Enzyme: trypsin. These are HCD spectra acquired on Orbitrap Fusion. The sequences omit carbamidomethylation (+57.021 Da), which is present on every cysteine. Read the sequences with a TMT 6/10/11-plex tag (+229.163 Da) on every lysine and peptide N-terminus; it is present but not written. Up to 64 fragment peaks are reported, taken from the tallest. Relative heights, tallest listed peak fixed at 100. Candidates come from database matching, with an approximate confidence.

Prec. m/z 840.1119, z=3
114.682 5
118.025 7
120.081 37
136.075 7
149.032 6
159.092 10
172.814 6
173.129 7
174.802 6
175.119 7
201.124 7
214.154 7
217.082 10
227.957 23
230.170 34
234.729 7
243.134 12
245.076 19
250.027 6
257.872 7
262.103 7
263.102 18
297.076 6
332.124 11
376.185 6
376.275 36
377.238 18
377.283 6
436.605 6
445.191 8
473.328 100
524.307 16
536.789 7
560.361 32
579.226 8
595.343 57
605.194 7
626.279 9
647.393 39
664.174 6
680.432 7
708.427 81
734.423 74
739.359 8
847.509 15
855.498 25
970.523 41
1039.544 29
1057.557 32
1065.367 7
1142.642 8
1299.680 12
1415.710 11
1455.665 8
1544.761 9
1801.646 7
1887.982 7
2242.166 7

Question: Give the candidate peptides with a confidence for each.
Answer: FFALFDSLEDEQISSSPK
Match confidence: 0.99

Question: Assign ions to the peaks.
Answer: imm(F) = 120.081 | int. SL-28 = 173.129 | int. SL = 201.124 | int. ED-28 = 217.082 | intact tag = 230.170 | int. LE = 243.134 | int. ED = 245.076 | int. SSS = 262.103 | int. FD = 263.102 | int. LFD = 376.185 | y1 = 376.275 | b1 = 377.238 | int. DSLE = 445.191 | y2 = 473.328 | b2 = 524.307 | y3 = 560.361 | b3 = 595.343 | y4 = 647.393 | a4 = 680.432 | b4 = 708.427 | y5 = 734.423 | y6 = 847.509 | b5 = 855.498 | b6 = 970.523 | b7-18 = 1039.544 | b7 = 1057.557 | b9 = 1299.680

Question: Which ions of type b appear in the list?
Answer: b1, b2, b3, b4, b5, b6, b7 and b9.

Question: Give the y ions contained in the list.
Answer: y1, y2, y3, y4, y5 and y6.

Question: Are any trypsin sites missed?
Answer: No.